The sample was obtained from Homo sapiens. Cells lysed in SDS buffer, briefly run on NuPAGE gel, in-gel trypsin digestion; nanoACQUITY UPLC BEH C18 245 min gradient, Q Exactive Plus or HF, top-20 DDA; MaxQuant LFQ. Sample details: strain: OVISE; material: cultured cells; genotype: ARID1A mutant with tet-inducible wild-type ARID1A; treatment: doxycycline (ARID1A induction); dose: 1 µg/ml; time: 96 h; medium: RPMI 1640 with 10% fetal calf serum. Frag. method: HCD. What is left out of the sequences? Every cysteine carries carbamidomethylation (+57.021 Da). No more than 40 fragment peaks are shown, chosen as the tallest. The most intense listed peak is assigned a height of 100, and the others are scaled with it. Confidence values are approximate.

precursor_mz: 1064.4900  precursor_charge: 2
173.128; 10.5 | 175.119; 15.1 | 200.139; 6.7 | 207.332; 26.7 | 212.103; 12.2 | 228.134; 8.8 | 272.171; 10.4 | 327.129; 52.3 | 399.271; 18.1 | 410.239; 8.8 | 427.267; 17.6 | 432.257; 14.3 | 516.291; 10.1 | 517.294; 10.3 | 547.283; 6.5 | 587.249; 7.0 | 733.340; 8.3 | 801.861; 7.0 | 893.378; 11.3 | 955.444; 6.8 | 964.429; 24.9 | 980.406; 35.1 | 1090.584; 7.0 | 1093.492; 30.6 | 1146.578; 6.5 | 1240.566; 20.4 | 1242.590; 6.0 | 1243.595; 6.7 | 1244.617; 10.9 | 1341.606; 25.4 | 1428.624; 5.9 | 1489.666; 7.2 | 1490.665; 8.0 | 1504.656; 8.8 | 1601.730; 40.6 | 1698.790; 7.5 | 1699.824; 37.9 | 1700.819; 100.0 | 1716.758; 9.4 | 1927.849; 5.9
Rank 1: TVPNDPYTFLSCGEDGTVR
Conf.: almost certain
Elemental formula: C91H138N24O33S | Calculated mass: 2126.9579 Da | Intensity explained: 48% | Cleavages seen: 13 of 18 | Species: Homo sapiens | Precursor neutral mass: 2126.965 Da | Residues whose order the peaks leave open: T1-V2, P3-N4, G13-E14, G16-V18
Assignments:
173.128	a2
175.119	y1
327.129	internal PND
432.257	y4
547.283	y5
587.249	internal PNDPY
733.340	y7
893.378	y8
964.429	y17(2+)
980.406	y9
1093.492	y10
1240.566	y11
1341.606	y12
1504.656	y13
1601.730	y14
1716.758	y15
1927.849	y17